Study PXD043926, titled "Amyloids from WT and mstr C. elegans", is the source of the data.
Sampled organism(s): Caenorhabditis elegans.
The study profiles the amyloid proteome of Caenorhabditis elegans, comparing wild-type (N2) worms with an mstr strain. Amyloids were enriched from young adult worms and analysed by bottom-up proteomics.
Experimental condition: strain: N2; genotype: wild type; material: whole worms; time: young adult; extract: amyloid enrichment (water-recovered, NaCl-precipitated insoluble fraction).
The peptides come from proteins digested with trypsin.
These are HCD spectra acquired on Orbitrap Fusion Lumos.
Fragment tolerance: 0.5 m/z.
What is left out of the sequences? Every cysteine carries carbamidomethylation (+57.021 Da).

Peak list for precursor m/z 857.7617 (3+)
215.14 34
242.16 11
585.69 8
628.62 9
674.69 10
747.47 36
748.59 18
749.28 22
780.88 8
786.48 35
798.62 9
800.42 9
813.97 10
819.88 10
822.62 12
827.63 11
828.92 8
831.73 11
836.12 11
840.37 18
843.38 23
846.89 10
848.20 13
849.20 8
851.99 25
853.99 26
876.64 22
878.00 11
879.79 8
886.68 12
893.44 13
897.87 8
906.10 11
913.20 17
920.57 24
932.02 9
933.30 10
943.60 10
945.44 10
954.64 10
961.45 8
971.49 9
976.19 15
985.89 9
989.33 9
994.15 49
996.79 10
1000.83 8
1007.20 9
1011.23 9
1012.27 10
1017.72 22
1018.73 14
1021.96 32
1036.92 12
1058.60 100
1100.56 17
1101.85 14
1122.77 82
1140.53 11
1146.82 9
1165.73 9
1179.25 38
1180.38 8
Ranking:
1. TLIKEFSNRVCFSIEPVSECR, probability 99%
PTMs: only the fixed ones
Molecular formula: C111H179N31O35S2
Backbone bonds with an ion: 10 of 20
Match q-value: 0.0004
Order not fixed by the main ion series: T1-L2, S7-N8, R9-I14, S18-R21
Interpreted peaks:
b2 215.14
y6 747.47
y19³⁺ 786.48
y13²⁺ 819.88
parent-H2O³⁺ 851.99
y7 876.64
b15²⁺ 913.20
y15²⁺ 920.57
b16²⁺ 961.45
y8-H2O 971.49
y16²⁺ 994.15
b17²⁺ 1011.23
y17²⁺ 1058.60
y18²⁺ 1122.77
y19²⁺ 1179.25